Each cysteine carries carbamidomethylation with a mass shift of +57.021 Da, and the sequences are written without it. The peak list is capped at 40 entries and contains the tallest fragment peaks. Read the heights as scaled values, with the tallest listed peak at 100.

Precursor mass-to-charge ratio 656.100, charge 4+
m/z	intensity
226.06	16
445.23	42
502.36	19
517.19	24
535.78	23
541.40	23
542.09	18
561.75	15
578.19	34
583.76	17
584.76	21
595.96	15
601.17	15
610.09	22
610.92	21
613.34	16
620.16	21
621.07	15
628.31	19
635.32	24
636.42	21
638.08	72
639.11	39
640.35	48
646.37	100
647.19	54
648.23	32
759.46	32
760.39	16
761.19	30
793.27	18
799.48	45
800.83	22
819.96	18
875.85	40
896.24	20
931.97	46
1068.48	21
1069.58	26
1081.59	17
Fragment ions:
| m/z | ion |
|---|---|
| 517.19 | y4 |
| 646.37 | y5 +E |
| 759.46 | y6 +I |
| 610.09 | y10++ |
| 799.48 | y21+++ |
| 226.06 | b2 +KP |
| 761.19 | b7 |
| 875.85 | b16++ |
| 931.97 | b17++ +L |
| 628.31 | y5-H2O |
| 647.19 | y5 M+1 |
| 760.39 | y6 M+1 |
ID: KPHVVTVAGENRDAQM(ox)LIEDVKR
ID confidence: 0.90
Modified residues: oxidation on M16
Monoisotopic mass: 2620.3755 Da
Intensity explained: 39%
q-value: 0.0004
Source protein: Transcription elongation factor SPT6 (SUPT6H, Q7KZ85)
Species: Homo sapiens
Neutral mass: 2620.371 Da
Residues the ladder does not order: K1-P2, H3-V7, A8-D13, A14-M16, D20-R23

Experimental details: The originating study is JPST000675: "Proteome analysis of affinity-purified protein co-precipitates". Source species: Homo sapiens. Recorded for this sample: strain: HEK293T; material: nucleosome/chromatin fraction; extract: affinity purification. Protease: trypsin. Low-resolution MS/MS; allow 0.5 m/z on fragment masses.